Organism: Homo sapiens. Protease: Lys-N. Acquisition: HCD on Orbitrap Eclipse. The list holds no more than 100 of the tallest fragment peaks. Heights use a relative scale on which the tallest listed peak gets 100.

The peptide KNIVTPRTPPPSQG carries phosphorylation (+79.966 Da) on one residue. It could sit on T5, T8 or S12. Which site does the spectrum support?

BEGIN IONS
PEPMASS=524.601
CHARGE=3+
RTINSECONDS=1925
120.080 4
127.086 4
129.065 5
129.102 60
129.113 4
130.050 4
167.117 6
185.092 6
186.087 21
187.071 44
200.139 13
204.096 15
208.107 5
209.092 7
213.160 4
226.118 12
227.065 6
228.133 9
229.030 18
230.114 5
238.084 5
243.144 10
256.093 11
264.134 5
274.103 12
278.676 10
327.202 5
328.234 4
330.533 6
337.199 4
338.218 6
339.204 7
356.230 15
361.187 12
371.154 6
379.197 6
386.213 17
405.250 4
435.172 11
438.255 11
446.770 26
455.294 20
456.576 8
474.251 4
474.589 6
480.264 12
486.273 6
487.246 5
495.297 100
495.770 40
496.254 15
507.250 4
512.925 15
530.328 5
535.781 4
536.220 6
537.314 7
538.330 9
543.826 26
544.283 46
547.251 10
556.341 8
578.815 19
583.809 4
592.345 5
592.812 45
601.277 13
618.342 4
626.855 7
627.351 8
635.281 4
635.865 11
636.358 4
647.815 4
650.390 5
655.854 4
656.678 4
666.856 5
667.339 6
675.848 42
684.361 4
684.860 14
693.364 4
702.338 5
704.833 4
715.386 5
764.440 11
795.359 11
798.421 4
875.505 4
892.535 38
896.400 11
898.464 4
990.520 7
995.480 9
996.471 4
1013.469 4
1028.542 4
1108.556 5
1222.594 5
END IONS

The modification must be on T8, not on T5, to fit b5^2 at 278.676, b6^2 at 327.202 and b5 at 556.341. For b8^2 at 495.770, b9^2 at 544.283 and b10^2 at 592.812, T8 gives a match and placement on S12 gives none. The site is T8, that is, KNIVTPRT[+79.9663]PPPSQG.

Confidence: 0.90
Next best: KNIVT[+79.9663]PRTPPPSQG (0.05)
Peak assignments for the leading candidate:
- 204.10: y2
- 243.14: b2
- 356.23: b3
- 455.29: b4
- 556.34: b5
- 278.68: b5^2
- 327.20: b6^2
- 405.25: b7^2
- 990.52: b8
- 495.77: b8^2
- 544.28: b9^2
- 592.81: b10^2
- 684.86: b12^2
- 186.09: y2-18
- 187.07: y2-17
- 274.10: y3-17
- 371.15: y4-17
- 226.12: b2-17
- 338.22: b3-18
- 339.20: b3-17
- 538.33: b5-18
- 892.54: b8-98
- 446.77: b8-98^2
- 487.25: b8-17^2
- 495.30: b9-98^2
- 535.78: b9-17^2
- 543.83: b10-98^2
- 583.81: b10-18^2
- 592.35: b11-98^2
- 635.87: b12-98^2
- 675.85: b12-18^2
- 328.23: a3
- 185.09: PS internal
- 200.14: NI-28 internal
- 213.16: IV internal
- 228.13: NI internal
- 379.20: PPPS internal
- 435.17: PRT[+79.9663] internal
- 536.22: TPRT[+79.9663] internal
- 129.11: imm R